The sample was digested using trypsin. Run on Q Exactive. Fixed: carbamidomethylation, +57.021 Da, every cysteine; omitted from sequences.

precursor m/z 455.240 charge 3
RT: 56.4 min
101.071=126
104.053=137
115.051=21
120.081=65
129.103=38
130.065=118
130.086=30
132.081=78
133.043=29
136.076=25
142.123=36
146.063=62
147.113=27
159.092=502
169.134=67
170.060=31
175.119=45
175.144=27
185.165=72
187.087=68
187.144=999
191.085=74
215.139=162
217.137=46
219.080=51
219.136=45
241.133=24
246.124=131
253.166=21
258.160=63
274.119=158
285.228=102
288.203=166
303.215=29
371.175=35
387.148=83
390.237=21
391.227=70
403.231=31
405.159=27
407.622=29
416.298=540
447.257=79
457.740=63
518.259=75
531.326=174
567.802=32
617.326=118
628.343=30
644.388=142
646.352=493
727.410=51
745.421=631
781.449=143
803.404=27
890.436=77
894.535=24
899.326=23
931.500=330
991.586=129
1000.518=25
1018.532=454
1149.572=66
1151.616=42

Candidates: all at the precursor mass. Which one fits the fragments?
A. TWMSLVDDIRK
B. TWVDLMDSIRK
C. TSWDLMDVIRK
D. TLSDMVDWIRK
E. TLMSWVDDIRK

E, peptide TLMSWVDDIRK. Count the b and y ions that match: 6 for A, 3 for B, 3 for C, 5 for D and 10 for E.

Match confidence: 99%
Ions assigned: Imm-M (104.053) | y1-H2O (129.103) | y1-NH3 (130.086) | y1 (147.113) | Imm-W (159.092) | a2 (187.144) | internal MS-CO (191.085) | b2 (215.139) | internal MS (219.080) | internal SW-CO (246.124) | internal SW (274.119) | y2 (303.215) | internal MSW-H2O (387.148) | internal MSW (405.159) | y3 (416.298) | y7-NH3^2 (457.740) | y4 (531.326) | y5-H2O (628.343) | y5 (646.352) | y6-H2O (727.410) | y6 (745.421) | y7 (931.500) | y8-H2O (1000.518) | y8 (1018.532) | y9 (1149.572)
Likely also present: IVCPLHGLIWR (3+, m/z 455.26): y1 (175.119) | y5 (644.388) | y6 (781.449) | y7 (894.535) | y8 (991.586) | y9 (1151.616)